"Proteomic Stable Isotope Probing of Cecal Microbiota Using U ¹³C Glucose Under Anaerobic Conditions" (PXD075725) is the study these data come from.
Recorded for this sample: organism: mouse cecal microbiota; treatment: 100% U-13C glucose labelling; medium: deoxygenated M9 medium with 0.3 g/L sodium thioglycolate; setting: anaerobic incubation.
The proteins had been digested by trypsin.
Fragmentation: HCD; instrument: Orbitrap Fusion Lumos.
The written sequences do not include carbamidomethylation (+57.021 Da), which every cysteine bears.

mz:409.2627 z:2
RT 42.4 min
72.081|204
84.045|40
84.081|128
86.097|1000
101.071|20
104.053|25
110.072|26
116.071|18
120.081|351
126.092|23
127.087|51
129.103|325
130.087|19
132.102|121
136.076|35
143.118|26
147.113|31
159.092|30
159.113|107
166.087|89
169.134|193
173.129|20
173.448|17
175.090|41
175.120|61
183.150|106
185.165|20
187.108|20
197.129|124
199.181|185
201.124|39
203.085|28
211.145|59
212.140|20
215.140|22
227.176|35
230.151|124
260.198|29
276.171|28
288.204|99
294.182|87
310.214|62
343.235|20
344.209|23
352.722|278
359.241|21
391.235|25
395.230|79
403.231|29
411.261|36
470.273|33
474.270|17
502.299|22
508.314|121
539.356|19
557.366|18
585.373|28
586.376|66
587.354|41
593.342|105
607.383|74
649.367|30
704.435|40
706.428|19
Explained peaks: y1 +F (166.087) | y2 +K (294.182) | y3 +T (395.230) | y4 +I (508.314) | y5 +V (607.383) | y6 +P (704.435) | y6++ (352.722) | b2 +LP (211.145) | b3 +V (310.214) | y2-H2O (276.171) | y6-NH3++ (344.209) | a2 (183.150) | int. PV-CO (169.134) | int. PV (197.129) | int. TK-H2O (212.140) | int. IT (215.140) | int. TK (230.151) | int. ITK (343.235) | int. PVIT (411.261) | int. PVITK (539.356) | Imm-V (72.081) | Imm-K-NH3 (84.081) | Imm-L/I (86.097) | Imm-F (120.081)
Interpretation: LPVITKF
Confidence in the match: very high, 99%
Modifications: none
Formula: C41H68N8O9
Mass error: -0.1 ppm
Explained intensity: 63%
Cleavages seen: 6 of 6
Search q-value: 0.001
Neutral mass: 816.511 Da
Peptide ends: one end was not made by the enzyme
Residues the ladder does not order: none